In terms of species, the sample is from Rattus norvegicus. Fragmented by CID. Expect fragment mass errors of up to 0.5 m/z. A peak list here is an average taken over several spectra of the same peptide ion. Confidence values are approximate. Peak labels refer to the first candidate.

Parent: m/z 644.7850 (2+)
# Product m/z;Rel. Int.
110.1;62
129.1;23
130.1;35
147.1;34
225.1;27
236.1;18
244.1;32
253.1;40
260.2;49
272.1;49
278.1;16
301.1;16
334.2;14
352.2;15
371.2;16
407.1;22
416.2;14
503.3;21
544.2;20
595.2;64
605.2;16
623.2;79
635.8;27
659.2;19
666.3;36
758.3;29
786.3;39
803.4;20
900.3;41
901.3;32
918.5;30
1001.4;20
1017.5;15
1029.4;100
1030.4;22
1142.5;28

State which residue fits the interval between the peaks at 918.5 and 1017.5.
The match is valine (V): gap 99.0, residue mass 99.1.

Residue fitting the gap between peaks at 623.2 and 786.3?
The interval measures 163.1 and matches tyrosine (Y), residue mass 163.1.

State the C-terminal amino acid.
The residue is lysine (K).

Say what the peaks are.
110.1: imm. H; 129.1: y1-H2O; 130.1: y1-NH3; 147.1: y1; 244.1: a2; 260.2: y2; 272.1: b2; 334.2: y5++; 371.2: b3 or y3-H2O; 503.3: y4; 605.2: b5-H2O; 623.2: b5; 635.8: prec-H2O++; 666.3: y5; 758.3: a6; 786.3: b6; 803.4: y6; 900.3: b7; 918.5: y7; 1001.4: a8; 1017.5: y8; 1029.4: b8; 1030.4: b8 isotope; 1142.5: b9

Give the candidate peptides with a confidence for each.
#1 Q[-17.0265]C[+57.0215]VDHYNEIK (prob. 99%)

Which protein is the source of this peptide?
NADH dehydrogenase [ubiquinone] 1 alpha subcomplex subunit 10, mitochondrial (Ndufa10, Q561S0), residues 182 to 191.

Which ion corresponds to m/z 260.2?
m/z 260.2 is due to y2, that is, the last 2 residues (IK), charge 1+.

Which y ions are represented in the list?
y1, y2, y4, y5, y6, y7 and y8.

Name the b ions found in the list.
b2, b5, b6, b7, b8 and b9.